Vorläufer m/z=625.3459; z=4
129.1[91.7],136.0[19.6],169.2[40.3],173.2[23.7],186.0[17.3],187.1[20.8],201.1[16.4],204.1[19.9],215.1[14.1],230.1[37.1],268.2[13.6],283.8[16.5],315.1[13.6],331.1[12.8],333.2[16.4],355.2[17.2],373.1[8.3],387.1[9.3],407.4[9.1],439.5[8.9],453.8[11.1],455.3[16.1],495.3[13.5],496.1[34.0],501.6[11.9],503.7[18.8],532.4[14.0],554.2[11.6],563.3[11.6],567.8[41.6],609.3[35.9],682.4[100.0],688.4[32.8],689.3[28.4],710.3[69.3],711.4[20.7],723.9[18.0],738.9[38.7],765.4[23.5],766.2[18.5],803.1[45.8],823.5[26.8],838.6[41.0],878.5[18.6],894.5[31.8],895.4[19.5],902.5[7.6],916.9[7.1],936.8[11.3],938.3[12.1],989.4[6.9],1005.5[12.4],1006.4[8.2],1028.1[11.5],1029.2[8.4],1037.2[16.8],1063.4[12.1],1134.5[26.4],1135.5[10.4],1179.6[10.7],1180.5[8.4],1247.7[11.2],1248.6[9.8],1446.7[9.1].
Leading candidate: TKPVAGNLRPEEALQALTIYEGK, 99%
Modifications: none
Formula: C111H184N30O35
Error: +0.2 ppm
Intensity explained: 58%
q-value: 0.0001
Neutral mass: 2497.354 Da
Residues whose order the peaks leave open: T1-K2, P3-V4, A5-G6, N7-A13, G22-K23
Annotation: 129.1 -> y(1)-H2O, 136.0 -> Imm-Y, 186.0 -> y(2)-H2O, 187.1 -> y(2)-NH3, 204.1 -> y(2), 230.1 -> b(2), 315.1 -> y(3)-H2O, 333.2 -> y(3), 455.3 -> b(13)³⁺, 496.1 -> y(4), 554.2 -> b(6), 609.3 -> y(5), 682.4 -> b(13)²⁺, 710.3 -> y(6), 711.4 -> y(6) 13C, 723.9 -> y(13)-H2O²⁺, 738.9 -> b(14)²⁺, 803.1 -> b(15)²⁺, 823.5 -> y(7), 838.6 -> b(16)²⁺, 894.5 -> y(8), 895.4 -> y(8) 13C, 1005.5 -> y(9)-NH3, 1006.4 -> y(9)-NH3 13C, 1028.1 -> y(19)-H2O²⁺, 1037.2 -> y(19)²⁺, 1446.7 -> y(13)-H2O

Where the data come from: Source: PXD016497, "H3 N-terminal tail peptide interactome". Sample: Xenopus laevis. Sample details: material: egg extract; extract: biotinylated H3.3 N-terminal tail peptide pull-down, streptavidin beads. Digested with trypsin. Fragmentation was carried out by HCD, with Orbitrap Fusion as the instrument. Fragments were measured at unit resolution, so match them within 0.5 m/z.